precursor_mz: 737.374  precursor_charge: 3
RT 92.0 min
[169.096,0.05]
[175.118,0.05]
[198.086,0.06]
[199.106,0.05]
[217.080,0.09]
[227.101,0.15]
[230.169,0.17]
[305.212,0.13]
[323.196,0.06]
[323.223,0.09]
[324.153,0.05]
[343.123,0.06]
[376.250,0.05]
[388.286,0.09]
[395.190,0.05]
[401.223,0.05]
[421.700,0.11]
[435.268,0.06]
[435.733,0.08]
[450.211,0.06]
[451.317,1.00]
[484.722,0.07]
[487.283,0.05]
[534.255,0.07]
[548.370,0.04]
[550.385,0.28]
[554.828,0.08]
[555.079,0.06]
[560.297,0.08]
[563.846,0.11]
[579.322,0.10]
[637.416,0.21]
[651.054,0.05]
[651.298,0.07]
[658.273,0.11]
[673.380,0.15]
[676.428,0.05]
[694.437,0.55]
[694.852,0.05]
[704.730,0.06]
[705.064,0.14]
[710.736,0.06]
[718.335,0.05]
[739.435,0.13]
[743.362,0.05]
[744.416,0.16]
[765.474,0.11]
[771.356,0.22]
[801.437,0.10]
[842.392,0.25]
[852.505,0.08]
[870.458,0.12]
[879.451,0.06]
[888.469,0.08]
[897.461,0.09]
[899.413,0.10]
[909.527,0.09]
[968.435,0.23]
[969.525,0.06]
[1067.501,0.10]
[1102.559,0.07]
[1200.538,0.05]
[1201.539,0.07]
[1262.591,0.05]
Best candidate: [TMTpro]-AS[Phospho]DLAGSVDTGSAGSVK[TMTpro]
Chance of being right: 0.98
Modified residues: a TMTpro tag on the N-terminus, phosphorylation on S2 and a TMTpro tag on K17; Theoretical neutral mass: 2209.1125 Da; Bonds covered: 13 of 16; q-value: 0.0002; Residues whose order the peaks leave open: S2-D3, S7-D9
Peak labels:
[169.096,0.05] <unassigned>
[175.118,0.05] <unassigned>
[198.086,0.06] <unassigned>
[199.106,0.05] <unassigned>
[217.080,0.09] <DT internal>
[227.101,0.15] <unassigned>
[230.169,0.17] <unassigned>
[305.212,0.13] <cleaved tag>
[323.196,0.06] <unassigned>
[323.223,0.09] <unassigned>
[324.153,0.05] <unassigned>
[343.123,0.06] <unassigned>
[376.250,0.05] <b1>
[388.286,0.09] <unassigned>
[395.190,0.05] <unassigned>
[401.223,0.05] <unassigned>
[421.700,0.11] <unassigned>
[435.268,0.06] <unassigned>
[435.733,0.08] <unassigned>
[450.211,0.06] <unassigned>
[451.317,1.00] <y1>
[484.722,0.07] <unassigned>
[487.283,0.05] <unassigned>
[534.255,0.07] <unassigned>
[548.370,0.04] <unassigned>
[550.385,0.28] <y2>
[554.828,0.08] <unassigned>
[555.079,0.06] <unassigned>
[560.297,0.08] <b3-H3PO4>
[563.846,0.11] <unassigned>
[579.322,0.10] <unassigned>
[637.416,0.21] <y3>
[651.054,0.05] <unassigned>
[651.298,0.07] <unassigned>
[658.273,0.11] <b3>
[673.380,0.15] <b4-H3PO4>
[676.428,0.05] <y4-H2O>
[694.437,0.55] <y4>
[694.852,0.05] <unassigned>
[704.730,0.06] <unassigned>
[705.064,0.14] <unassigned>
[710.736,0.06] <unassigned>
[718.335,0.05] <unassigned>
[739.435,0.13] <unassigned>
[743.362,0.05] <a4>
[744.416,0.16] <b5-H3PO4>
[765.474,0.11] <y5>
[771.356,0.22] <b4>
[801.437,0.10] <b6-H3PO4>
[842.392,0.25] <b5>
[852.505,0.08] <y6>
[870.458,0.12] <unassigned>
[879.451,0.06] <unassigned>
[888.469,0.08] <b7-H3PO4>
[897.461,0.09] <unassigned>
[899.413,0.10] <b6>
[909.527,0.09] <y7>
[968.435,0.23] <b7-H2O>
[969.525,0.06] <unassigned>
[1067.501,0.10] <b8-H2O>
[1102.559,0.07] <b9-H3PO4>
[1200.538,0.05] <b9>
[1201.539,0.07] <b9 M+1>
[1262.591,0.05] <unassigned>

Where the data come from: Sample details: fraction: 5. The proteins had been digested by trypsin. MS2 fragmentation method: HCD.